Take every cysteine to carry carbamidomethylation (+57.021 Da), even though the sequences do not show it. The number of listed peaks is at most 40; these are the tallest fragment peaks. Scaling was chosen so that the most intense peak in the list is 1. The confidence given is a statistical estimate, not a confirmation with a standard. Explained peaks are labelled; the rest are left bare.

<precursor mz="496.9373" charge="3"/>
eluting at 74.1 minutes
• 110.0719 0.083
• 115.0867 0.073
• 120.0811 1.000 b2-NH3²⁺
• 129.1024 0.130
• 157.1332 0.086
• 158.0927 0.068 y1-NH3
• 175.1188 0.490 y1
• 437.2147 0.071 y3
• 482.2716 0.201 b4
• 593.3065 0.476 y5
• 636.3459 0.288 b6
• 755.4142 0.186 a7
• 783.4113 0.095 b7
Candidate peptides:
- RVPEPGFIGVFDR (0.70)
- RLPDPGFIGVFDR (0.30)
More than one sequence is compatible with the scan.

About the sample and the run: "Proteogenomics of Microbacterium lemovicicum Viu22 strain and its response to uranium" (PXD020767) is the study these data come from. The sample was prepared from Microbacterium sp. LEw-1055. Experimental condition: strain: Viu22. Cleavage enzyme: trypsin. The instrument used was Q Exactive HF.